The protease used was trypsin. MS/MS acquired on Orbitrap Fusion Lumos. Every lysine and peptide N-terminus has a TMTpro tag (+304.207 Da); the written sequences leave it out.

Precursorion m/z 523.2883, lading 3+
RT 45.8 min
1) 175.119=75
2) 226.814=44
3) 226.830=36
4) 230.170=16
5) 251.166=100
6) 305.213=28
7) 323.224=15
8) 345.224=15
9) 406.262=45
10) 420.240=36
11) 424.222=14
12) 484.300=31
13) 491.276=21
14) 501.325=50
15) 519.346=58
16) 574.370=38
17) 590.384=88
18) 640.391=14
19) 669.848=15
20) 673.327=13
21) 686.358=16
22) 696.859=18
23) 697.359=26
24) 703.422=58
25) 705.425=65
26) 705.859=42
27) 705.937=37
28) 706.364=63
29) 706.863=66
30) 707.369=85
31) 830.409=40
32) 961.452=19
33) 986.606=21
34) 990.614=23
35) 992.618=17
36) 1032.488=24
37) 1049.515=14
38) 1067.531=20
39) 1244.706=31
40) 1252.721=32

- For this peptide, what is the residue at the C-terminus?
  Arginine, written R.

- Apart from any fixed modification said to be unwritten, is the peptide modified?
  No reportable modification.

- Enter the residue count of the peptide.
  Its length is 12 residues.

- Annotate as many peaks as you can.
  175.119 is y1, 251.166 is y4(2+), 305.213 is tag ion, 406.262 is b1, 424.222 is y8(2+), 484.300 is y4-NH3, 501.325 is y4, 519.346 is b2, 590.384 is b3, 686.358 is y6-NH3, 830.409 is y8-NH3, 961.452 is y9-NH3, 1032.488 is y10-NH3, 1049.515 is y10, 1067.531 is b8

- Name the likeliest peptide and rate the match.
  TIAMGSSDGLRR - 99%

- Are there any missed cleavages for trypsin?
  1 skipped, after R11.

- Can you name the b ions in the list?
  b1, b2, b3 and b8.

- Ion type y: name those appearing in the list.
  y1, y4, y8 and y10.